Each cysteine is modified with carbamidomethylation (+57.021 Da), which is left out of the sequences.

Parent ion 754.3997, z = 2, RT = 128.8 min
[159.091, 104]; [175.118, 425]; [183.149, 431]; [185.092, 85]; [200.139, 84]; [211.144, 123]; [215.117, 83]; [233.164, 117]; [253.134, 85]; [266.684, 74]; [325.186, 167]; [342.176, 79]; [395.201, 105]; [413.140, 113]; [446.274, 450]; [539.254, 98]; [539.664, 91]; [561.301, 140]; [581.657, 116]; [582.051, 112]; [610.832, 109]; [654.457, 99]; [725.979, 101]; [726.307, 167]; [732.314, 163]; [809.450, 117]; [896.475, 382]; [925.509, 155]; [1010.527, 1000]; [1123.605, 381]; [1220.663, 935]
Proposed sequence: WTPLNSSTIIGYR (0.99)
Chemical formula: C69H106N18O20
Share of listed intensity explained: 64%
Backbone bonds with an ion: 7 of 12
Order not shown by the fragments: W1-T2, S7-I10, G11-Y12
Fragment annotation:
immonium W	159.091
y1	175.118
int(PL-CO)	183.149
int(PL)	211.144
int(PLN)	325.186
y3	395.201
y11++	610.832
y7	809.450
y8	896.475
y9	1010.527
y10	1123.605
y11	1220.663

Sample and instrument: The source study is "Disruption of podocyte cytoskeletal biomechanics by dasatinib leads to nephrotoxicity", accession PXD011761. Sample: Mus musculus. Conditions of this sample: strain: conditionally immortalized mouse podocyte line; material: differentiated podocytes (cultured cells); treatment: dasatinib; dose: 2 µM; time: 1 h treatment; extract: phosphotyrosine immunoprecipitation, in-gel trypsin digest. Digestion: trypsin. Acquired on Q Exactive.